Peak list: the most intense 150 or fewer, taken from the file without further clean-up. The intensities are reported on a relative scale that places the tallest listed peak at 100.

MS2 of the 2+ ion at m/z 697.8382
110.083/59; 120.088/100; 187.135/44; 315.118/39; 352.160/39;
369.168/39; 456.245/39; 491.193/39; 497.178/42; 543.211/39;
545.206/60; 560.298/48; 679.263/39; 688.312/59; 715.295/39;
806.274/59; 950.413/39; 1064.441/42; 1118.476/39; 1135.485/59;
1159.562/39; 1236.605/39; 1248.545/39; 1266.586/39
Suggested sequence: KPSC[Carbamidomethyl]TNFDNAIK, probability 99%
Mods: carbamidomethylation on C4
Mass error: -3.0 ppm
Bond coverage: 7 of 11
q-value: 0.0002
Taxon: Helicobacter pylori
Observed mass: 1393.662 Da
Order taken from the database: P2-N6
Fragment assignments: 1135.485 (b10) | 688.312 (b6) | 560.298 (y5) | 1064.441 (b9) | 950.413 (b8) | 491.193 (internal-NFDN) | 1118.476 (b10-NH3) | 1248.545 (b11) | 1266.586 (y11)

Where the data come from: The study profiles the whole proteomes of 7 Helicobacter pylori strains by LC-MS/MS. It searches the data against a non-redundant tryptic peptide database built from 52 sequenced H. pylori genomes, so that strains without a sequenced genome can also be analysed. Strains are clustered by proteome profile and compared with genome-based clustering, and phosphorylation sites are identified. Experimental condition: organism: Helicobacter pylori. The protein sample was treated with trypsin for digestion.